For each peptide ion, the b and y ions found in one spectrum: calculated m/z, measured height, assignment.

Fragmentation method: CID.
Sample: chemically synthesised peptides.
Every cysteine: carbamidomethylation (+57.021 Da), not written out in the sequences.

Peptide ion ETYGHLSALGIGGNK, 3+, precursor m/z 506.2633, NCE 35
(147.113, 0.5) = y(1)
(188.103, 0.2) = y(4)^2+
(231.098, 1.6) = b(2)
(244.645, 8.7) = y(5)^2+
(261.156, 1.1) = y(2)
(273.156, 18.7) = y(6)^2+
(318.177, 21.4) = y(3)
(329.698, 19.7) = y(7)^2+
(365.216, 2.3) = y(8)^2+
(375.199, 99.4) = y(4)
(394.161, 0.4) = b(3)
(408.732, 1.0) = y(9)^2+
(430.201, 0.9) = b(8)^2+
(451.182, 0.7) = b(4)
(486.743, 17.9) = b(9)^2+
(488.283, 34.6) = y(5)
(515.254, 1.6) = b(10)^2+
(545.304, 100.0) = y(6)
(562.315, 4.0) = y(12)^2+
(571.796, 6.8) = b(11)^2+
(588.241, 0.5) = b(5)
(600.306, 2.1) = b(12)^2+
(643.846, 15.3) = y(13)^2+
(658.388, 12.7) = y(7)
(685.839, 2.2) = b(14)^2+
(701.325, 1.8) = b(6)
(729.425, 5.8) = y(8)
(788.357, 0.3) = b(7)
(816.457, 0.6) = y(9)
(859.394, 0.7) = b(8)
(972.479, 0.4) = b(9)
(1029.500, 1.3) = b(10)
(1142.584, 0.1) = b(11)

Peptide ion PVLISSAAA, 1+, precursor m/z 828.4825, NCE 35
(310.213, 15.4) = b(3)
(319.161, 0.2) = y(4)
(406.193, 2.2) = y(5)
(423.297, 21.8) = b(4)
(510.329, 19.8) = b(5)
(519.277, 13.7) = y(6)
(597.361, 11.0) = b(6)
(632.361, 28.1) = y(7)
(668.398, 56.2) = b(7)
(731.430, 0.2) = y(8)
(739.435, 100.0) = b(8)

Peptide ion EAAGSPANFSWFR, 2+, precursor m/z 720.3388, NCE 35
(201.087, 0.1) = b(2)
(272.124, 1.3) = b(3)
(322.187, 8.0) = y(2)
(329.146, 1.0) = b(4)
(416.178, 9.4) = b(5)
(464.227, 0.1) = y(7)^2+
(508.267, 9.9) = y(3)
(512.754, 25.3) = y(8)^2+
(513.230, 25.3) = b(6)
(556.270, 6.8) = y(9)^2+
(584.780, 4.6) = y(10)^2+
(595.299, 21.9) = y(4)
(620.299, 14.9) = y(11)^2+
(655.817, 5.9) = y(12)^2+
(698.310, 3.4) = b(8)
(742.367, 13.9) = y(5)
(845.379, 3.1) = b(9)
(856.410, 11.0) = y(6)
(927.447, 3.6) = y(7)
(932.411, 1.9) = b(10)
(1024.500, 100.0) = y(8)
(1111.532, 6.8) = y(9)
(1118.490, 2.0) = b(11)
(1168.553, 9.7) = y(10)
(1239.591, 2.1) = y(11)
(1265.559, 1.3) = b(12)

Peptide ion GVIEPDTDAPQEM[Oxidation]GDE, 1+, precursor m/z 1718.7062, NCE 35
(496.277, 0.2) = b(5)
(596.187, 2.2) = y(5)
(611.304, 1.8) = b(6)
(712.351, 0.7) = b(7)
(724.245, 1.9) = y(6)
(821.298, 100.0) = y(7)
(827.378, 0.8) = b(8)
(892.335, 38.9) = y(8)
(898.415, 6.5) = b(9)
(995.468, 0.9) = b(10)
(1007.362, 3.1) = y(9)
(1108.410, 9.7) = y(10)
(1123.527, 6.2) = b(11)
(1223.437, 0.5) = y(11)
(1252.569, 11.2) = b(12)
(1320.490, 95.6) = y(12)
(1399.605, 13.1) = b(13)
(1449.532, 11.7) = y(13)
(1456.626, 2.3) = b(14)
(1562.616, 9.0) = y(14)
(1571.653, 17.8) = b(15)

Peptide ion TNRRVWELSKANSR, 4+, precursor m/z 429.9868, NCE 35
(175.119, 10.1) = y(1)
(209.794, 0.5) = b(5)^3+
(216.098, 5.3) = b(2)
(221.458, 0.3) = y(6)^3+
(224.119, 8.3) = y(4)^2+
(259.152, 1.6) = y(7)^3+
(262.151, 15.0) = y(2)
(264.654, 7.5) = b(4)^2+
(288.167, 9.9) = y(5)^2+
(302.166, 0.9) = y(8)^3+
(314.188, 20.9) = b(5)^2+
(331.683, 11.4) = y(6)^2+
(372.199, 14.7) = b(3)
(376.194, 56.5) = y(3)
(381.540, 7.1) = b(9)^3+
(388.225, 17.8) = y(7)^2+
(397.216, 3.3) = y(10)^3+
(407.228, 8.0) = b(6)^2+
(424.239, 2.1) = b(10)^3+
(447.231, 100.0) = y(4)
(447.918, 65.0) = b(11)^3+
(449.249, 8.5) = y(11)^3+
(452.746, 7.6) = y(8)^2+
(471.749, 66.2) = b(7)^2+
(501.283, 2.8) = y(12)^3+
(528.291, 54.9) = b(8)^2+
(528.300, 54.9) = b(4)
(539.297, 1.4) = y(13)^3+
(545.786, 8.9) = y(9)^2+
(571.807, 59.8) = b(9)^2+
(575.326, 10.1) = y(5)
(595.320, 5.2) = y(10)^2+
(627.369, 8.9) = b(5)
(635.854, 72.2) = b(10)^2+
(662.358, 7.1) = y(6)
(671.373, 3.1) = b(11)^2+
(673.370, 1.5) = y(11)^2+
(728.394, 1.6) = b(12)^2+
(775.442, 1.0) = y(7)
(813.448, 0.1) = b(6)
(904.485, 0.4) = y(8)
(942.490, 0.2) = b(7)
(1055.574, 0.1) = b(8)
(1090.564, 0.1) = y(9)

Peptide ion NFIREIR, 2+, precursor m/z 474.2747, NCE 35
(175.119, 12.4) = y(1)
(262.119, 3.4) = b(2)
(287.177, 0.5) = y(4)^2+
(288.203, 98.4) = y(2)
(343.719, 1.6) = y(5)^2+
(375.203, 2.9) = b(3)
(387.219, 0.3) = b(6)^2+
(417.246, 6.5) = y(3)
(417.253, 6.5) = y(6)^2+
(531.304, 6.3) = b(4)
(573.347, 1.3) = y(4)
(660.346, 100.0) = b(5)
(686.431, 1.2) = y(5)
(773.430, 14.3) = b(6)
(833.499, 0.1) = y(6)

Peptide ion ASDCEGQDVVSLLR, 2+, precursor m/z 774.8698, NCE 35
(274.103, 0.5) = b(3)
(288.203, 10.9) = y(2)
(401.245, 12.8) = y(7)^2+
(401.287, 12.8) = y(3)
(434.134, 3.1) = b(4)
(465.274, 0.1) = y(8)^2+
(488.319, 100.0) = y(4)
(558.306, 0.5) = y(10)^2+
(563.177, 12.5) = b(5)
(587.388, 52.0) = y(5)
(620.198, 3.7) = b(6)
(638.322, 18.4) = y(11)^2+
(686.456, 17.0) = y(6)
(695.835, 14.8) = y(12)^2+
(739.351, 3.6) = y(13)^2+
(748.257, 14.4) = b(7)
(801.483, 31.8) = y(7)
(863.284, 9.7) = b(8)
(929.541, 11.3) = y(8)
(962.352, 23.2) = b(9)
(986.563, 54.9) = y(9)
(1061.420, 49.6) = b(10)
(1115.605, 17.0) = y(10)
(1148.452, 8.4) = b(11)
(1261.536, 7.5) = b(12)
(1275.636, 3.5) = y(11)
(1374.621, 12.8) = b(13)
(1390.663, 1.2) = y(12)

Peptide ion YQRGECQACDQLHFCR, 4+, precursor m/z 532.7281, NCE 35
(175.119, 1.6) = y(1)
(207.097, 0.7) = y(4)^3+
(224.619, 0.3) = b(3)^2+
(253.130, 0.1) = b(4)^2+
(287.478, 0.1) = y(6)^3+
(292.129, 5.7) = b(2)
(310.142, 3.5) = y(4)^2+
(317.651, 4.3) = b(5)^2+
(335.150, 2.1) = y(2)
(366.684, 3.1) = y(5)^2+
(379.164, 5.3) = y(8)^3+
(397.666, 17.2) = b(6)^2+
(402.843, 4.4) = y(9)^3+
(430.713, 8.2) = y(6)^2+
(445.529, 3.6) = y(10)^3+
(448.230, 3.8) = b(3)
(461.695, 13.7) = b(7)^2+
(482.218, 8.8) = y(3)
(488.227, 22.7) = y(7)^2+
(497.214, 15.4) = b(8)^2+
(498.873, 16.4) = y(11)^3+
(505.252, 5.0) = b(4)
(541.887, 0.3) = y(12)^3+
(549.565, 1.7) = b(13)^3+
(560.894, 3.1) = y(13)^3+
(568.242, 39.4) = y(8)^2+
(577.229, 1.6) = b(9)^2+
(598.588, 1.2) = b(14)^3+
(603.761, 100.0) = y(9)^2+
(612.928, 50.3) = y(14)^3+
(619.277, 9.6) = y(4)
(634.294, 16.9) = b(5)
(651.931, 1.8) = b(15)^3+
(655.614, 35.5) = y(15)^3+
(667.790, 25.7) = y(10)^2+
(698.772, 2.8) = b(11)^2+
(732.361, 2.5) = y(5)
(747.805, 8.9) = y(11)^2+
(794.325, 4.3) = b(6)
(812.327, 1.0) = y(12)^2+
(823.844, 0.3) = b(13)^2+
(840.837, 0.2) = y(13)^2+
(860.420, 1.4) = y(6)
(897.378, 0.3) = b(14)^2+
(918.888, 0.5) = y(14)^2+
(922.384, 1.8) = b(7)
(975.447, 1.4) = y(7)
(977.393, 0.6) = b(15)^2+
(982.917, 0.1) = y(15)^2+
(993.421, 1.0) = b(8)
(1135.477, 0.3) = y(8)
(1206.514, 0.1) = y(9)

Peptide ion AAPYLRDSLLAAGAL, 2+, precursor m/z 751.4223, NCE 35
(240.134, 0.1) = b(3)
(260.160, 1.4) = y(3)
(331.198, 6.9) = y(4)
(402.235, 7.7) = y(5)
(403.198, 1.1) = b(4)
(494.267, 0.3) = b(9)^2+
(515.319, 7.5) = y(6)
(516.282, 1.9) = b(5)
(550.809, 6.5) = b(10)^2+
(586.327, 18.5) = b(11)^2+
(621.846, 28.1) = b(12)^2+
(628.403, 3.3) = y(7)
(650.356, 62.0) = b(13)^2+
(672.383, 4.6) = b(6)
(680.385, 38.9) = y(13)^2+
(685.875, 100.0) = b(14)^2+
(715.435, 1.6) = y(8)
(787.410, 1.9) = b(7)
(830.462, 0.9) = y(9)
(874.442, 2.7) = b(8)
(986.563, 2.2) = y(10)
(987.526, 12.1) = b(9)
(1099.647, 1.0) = y(11)
(1100.610, 28.5) = b(10)
(1171.647, 25.2) = b(11)
(1242.684, 9.1) = b(12)
(1262.710, 0.2) = y(12)
(1299.706, 1.2) = b(13)
(1359.763, 0.4) = y(13)
(1370.743, 0.4) = b(14)

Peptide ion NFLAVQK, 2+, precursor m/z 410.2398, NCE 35
(147.113, 1.7) = y(1)
(223.142, 0.2) = y(4)^2+
(262.119, 34.5) = b(2)
(275.171, 1.9) = y(2)
(279.684, 0.2) = y(5)^2+
(353.218, 6.5) = y(6)^2+
(374.240, 5.3) = y(3)
(375.203, 13.7) = b(3)
(445.277, 22.7) = y(4)
(446.240, 6.5) = b(4)
(545.308, 2.0) = b(5)
(558.361, 100.0) = y(5)
(673.367, 2.3) = b(6)
(705.429, 2.2) = y(6)

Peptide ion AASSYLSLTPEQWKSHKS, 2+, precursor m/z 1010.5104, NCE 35
(317.146, 0.3) = b(4)
(371.204, 2.2) = y(3)
(458.236, 5.7) = y(4)
(480.209, 2.0) = b(5)
(563.786, 1.4) = y(9)^2+
(586.331, 4.9) = y(5)
(593.293, 3.1) = b(6)
(614.309, 1.5) = y(10)^2+
(680.325, 1.5) = b(7)
(714.367, 2.5) = y(12)^2+
(770.910, 7.4) = y(13)^2+
(772.410, 8.0) = y(6)
(793.409, 2.7) = b(8)
(825.412, 0.5) = b(15)^2+
(852.441, 5.2) = y(14)^2+
(893.942, 12.2) = b(16)^2+
(894.457, 14.4) = b(9)
(895.957, 6.1) = y(15)^2+
(900.469, 6.6) = y(7)
(939.473, 11.8) = y(16)^2+
(957.989, 91.4) = b(17)^2+
(974.992, 4.2) = y(17)^2+
(991.509, 1.5) = b(10)
(1029.511, 2.4) = y(8)
(1120.552, 0.8) = b(11)
(1126.564, 100.0) = y(9)
(1227.612, 57.3) = y(10)
(1248.611, 1.4) = b(12)
(1340.696, 16.5) = y(11)
(1427.728, 32.6) = y(12)
(1434.690, 4.4) = b(13)
(1540.812, 8.0) = y(13)
(1562.785, 2.8) = b(14)
(1649.817, 4.8) = b(15)
(1703.875, 1.3) = y(14)
(1786.876, 4.2) = b(16)
(1790.907, 0.2) = y(15)
(1877.939, 0.1) = y(16)

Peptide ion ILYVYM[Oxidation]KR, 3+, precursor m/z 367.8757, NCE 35
(152.111, 0.1) = y(2)^2+
(225.628, 0.2) = y(3)^2+
(227.175, 44.8) = b(2)
(303.214, 0.9) = y(2)
(450.249, 1.0) = y(3)
(464.254, 0.8) = b(7)^2+
(489.307, 0.4) = b(4)
(494.768, 100.0) = y(7)^2+
(613.313, 6.1) = y(4)
(652.370, 0.1) = b(5)
(712.381, 1.0) = y(5)
(799.406, 0.1) = b(6)
(875.444, 0.1) = y(6)

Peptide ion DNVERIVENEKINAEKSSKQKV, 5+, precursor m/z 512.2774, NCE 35
(168.116, 0.3) = y(4)^3+
(197.127, 0.7) = y(5)^3+
(226.138, 1.9) = y(6)^3+
(230.077, 39.8) = b(2)
(246.181, 1.4) = y(2)
(295.187, 1.4) = y(5)^2+
(307.648, 2.4) = b(5)^2+
(329.146, 12.8) = b(3)
(335.529, 1.7) = y(9)^3+
(338.703, 5.5) = y(6)^2+
(364.190, 9.5) = b(6)^2+
(373.544, 2.5) = y(10)^3+
(374.240, 3.9) = y(3)
(402.751, 8.3) = y(7)^2+
(411.238, 6.9) = y(11)^3+
(413.725, 23.7) = b(7)^2+
(453.937, 18.4) = y(12)^3+
(467.272, 14.5) = y(8)^2+
(478.246, 7.7) = b(8)^2+
(480.588, 6.0) = b(12)^3+
(502.335, 34.7) = y(4)
(518.602, 2.4) = b(13)^3+
(535.267, 100.0) = b(9)^2+
(542.281, 2.6) = b(14)^3+
(589.367, 5.6) = y(5)
(614.289, 57.9) = b(5)
(616.354, 13.2) = y(11)^2+
(648.697, 18.4) = y(17)^3+
(657.004, 2.9) = b(17)^3+
(676.399, 7.5) = y(6)
(680.401, 8.5) = y(12)^2+
(720.378, 3.1) = b(12)^2+
(727.373, 17.6) = b(6)
(728.713, 8.6) = b(19)^3+
(744.923, 3.4) = y(13)^2+
(771.400, 0.6) = b(20)^3+
(777.400, 1.2) = b(13)^2+
(804.494, 1.2) = y(7)
(814.098, 0.7) = b(21)^3+
(826.442, 3.1) = b(7)
(866.465, 1.0) = y(15)^2+
(877.439, 1.3) = b(15)^2+
(933.536, 0.4) = y(8)
(941.487, 0.1) = b(16)^2+
(955.484, 0.7) = b(8)
(972.542, 0.2) = y(17)^2+
(1004.573, 0.2) = y(9)
(1028.519, 0.1) = b(18)^2+
(1069.527, 0.1) = b(9)
(1092.566, 0.1) = b(19)^2+
(1118.616, 0.2) = y(10)
(1156.596, 0.1) = b(20)^2+
(1164.648, 0.2) = y(20)^2+
(1198.570, 0.2) = b(10)
(1231.700, 0.1) = y(11)